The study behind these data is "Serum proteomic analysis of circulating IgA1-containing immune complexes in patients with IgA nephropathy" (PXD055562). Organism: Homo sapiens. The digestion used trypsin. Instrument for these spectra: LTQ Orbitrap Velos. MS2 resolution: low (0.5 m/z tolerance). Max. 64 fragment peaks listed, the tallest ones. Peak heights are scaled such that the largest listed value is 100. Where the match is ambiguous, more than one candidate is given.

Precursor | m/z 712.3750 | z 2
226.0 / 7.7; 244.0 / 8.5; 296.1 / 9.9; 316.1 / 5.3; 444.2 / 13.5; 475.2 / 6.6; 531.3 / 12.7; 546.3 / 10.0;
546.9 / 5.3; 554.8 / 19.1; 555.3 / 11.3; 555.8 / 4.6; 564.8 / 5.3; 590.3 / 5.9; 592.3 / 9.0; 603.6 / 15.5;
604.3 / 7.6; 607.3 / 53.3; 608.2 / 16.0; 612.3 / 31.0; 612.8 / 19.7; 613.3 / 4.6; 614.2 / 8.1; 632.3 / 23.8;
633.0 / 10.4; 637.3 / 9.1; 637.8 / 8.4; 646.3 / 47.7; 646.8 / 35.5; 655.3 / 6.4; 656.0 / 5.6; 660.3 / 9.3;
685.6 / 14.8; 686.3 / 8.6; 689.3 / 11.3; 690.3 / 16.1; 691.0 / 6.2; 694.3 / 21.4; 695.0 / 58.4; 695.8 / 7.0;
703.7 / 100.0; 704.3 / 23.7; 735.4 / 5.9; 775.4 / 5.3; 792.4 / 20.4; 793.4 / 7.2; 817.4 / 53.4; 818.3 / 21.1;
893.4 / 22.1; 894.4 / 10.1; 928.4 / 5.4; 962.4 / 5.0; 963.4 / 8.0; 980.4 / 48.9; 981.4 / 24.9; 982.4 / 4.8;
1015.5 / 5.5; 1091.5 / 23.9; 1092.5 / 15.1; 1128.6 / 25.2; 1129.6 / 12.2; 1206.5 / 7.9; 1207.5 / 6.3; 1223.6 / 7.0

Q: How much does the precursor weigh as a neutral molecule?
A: From (m/z − 1.00728) × 2 we get 1422.735 Da.

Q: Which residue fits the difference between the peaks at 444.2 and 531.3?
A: Subtraction gives 87.1, which matches the residue mass of serine (S) (87.0).

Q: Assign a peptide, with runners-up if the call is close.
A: TVDKSTGKPTLYN (high, 99%)

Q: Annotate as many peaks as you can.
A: 296.1 [y_2] | 316.1 [b_3] | 444.2 [b_4] | 531.3 [b_5] | 554.8 [y_10++] | 564.8 [b_11++] | 590.3 [y_5-NH3] | 604.3 [a_6] | 607.3 [y_5] | 608.2 [y_5 isotope] | 612.3 [y_11++] | 614.2 [b_6-H2O] | 632.3 [b_6] | 646.3 [b_12++] | 689.3 [b_7] | 703.7 [parent-H2O++] | 735.4 [y_6] | 775.4 [y_7-NH3] | 792.4 [y_7] | 793.4 [y_7 isotope] | 817.4 [b_8] | 818.3 [b_8 isotope] | 893.4 [y_8] | 894.4 [y_8 isotope] | 962.4 [y_9-H2O] | 963.4 [y_9-NH3] | 980.4 [y_9] | 981.4 [y_9 isotope] | 1015.5 [b_10] | 1091.5 [y_10-NH3] | 1092.5 [y_10-NH3 isotope] | 1128.6 [b_11] | 1129.6 [b_11 isotope] | 1206.5 [y_11-NH3] | 1207.5 [y_11-NH3 isotope] | 1223.6 [y_11]

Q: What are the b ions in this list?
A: b3, b4, b5, b6, b7, b8, b10, b11 and b12.

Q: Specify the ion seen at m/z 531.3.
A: Assignment for m/z 531.3: b_5, i.e. the first 5 residues (TVDKS), charge 1+.

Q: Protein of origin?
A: Immunoglobulin mu heavy chain (P0DOX6), residues 551 to 563.

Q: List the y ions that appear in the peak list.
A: y2, y5, y6, y7, y8, y9, y10 and y11.